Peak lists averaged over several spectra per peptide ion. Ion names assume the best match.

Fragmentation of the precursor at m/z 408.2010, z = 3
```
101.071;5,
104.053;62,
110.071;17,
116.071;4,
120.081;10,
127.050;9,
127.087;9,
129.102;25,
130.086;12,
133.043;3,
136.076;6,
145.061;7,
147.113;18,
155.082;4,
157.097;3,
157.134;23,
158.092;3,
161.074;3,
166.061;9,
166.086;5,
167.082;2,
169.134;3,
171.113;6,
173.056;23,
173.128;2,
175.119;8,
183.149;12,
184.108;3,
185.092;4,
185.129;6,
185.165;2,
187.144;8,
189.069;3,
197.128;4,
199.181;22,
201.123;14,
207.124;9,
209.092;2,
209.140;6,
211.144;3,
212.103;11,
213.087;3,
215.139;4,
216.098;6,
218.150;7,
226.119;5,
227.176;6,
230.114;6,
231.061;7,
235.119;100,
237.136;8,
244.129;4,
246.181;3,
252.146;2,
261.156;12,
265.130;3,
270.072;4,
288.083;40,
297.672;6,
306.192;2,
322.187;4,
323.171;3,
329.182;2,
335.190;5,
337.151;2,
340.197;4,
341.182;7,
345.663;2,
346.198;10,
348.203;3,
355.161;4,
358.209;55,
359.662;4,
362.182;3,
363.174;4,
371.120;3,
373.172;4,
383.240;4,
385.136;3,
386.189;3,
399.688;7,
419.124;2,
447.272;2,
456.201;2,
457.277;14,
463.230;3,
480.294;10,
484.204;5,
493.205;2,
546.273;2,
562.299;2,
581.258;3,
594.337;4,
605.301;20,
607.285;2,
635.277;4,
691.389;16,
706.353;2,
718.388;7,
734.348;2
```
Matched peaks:
147.113,y1
261.156,y2
358.209,y3
457.277,y4
594.337,y5
297.672,y5++
691.389,y6
346.198,y6++
546.273,y10++
189.069,b2
419.124,b4
129.102,y1-H2O
130.086,y1-NH3
244.129,y2-NH3
340.197,y3-H2O
341.182,y3-NH3
161.074,a2
288.083,int. GDD
348.203,int. IPH
447.272,int. IPHV
463.230,int. DIPH
104.053,imm(M)
110.071,imm(H)
Candidate sequences: {"MGDDIPHVPNK": "near certain"}
Mods: none | Formula: C52H83N15O17S | Calculated mass: 1221.5812 Da | Explained intensity: 38% | Bond coverage: 9 of 10 | Protein: Aconitate hydratase B (acnB, P36683) | Stretches of unproven order: none

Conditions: Material from Escherichia coli was analysed. Acquired with HCD fragmentation.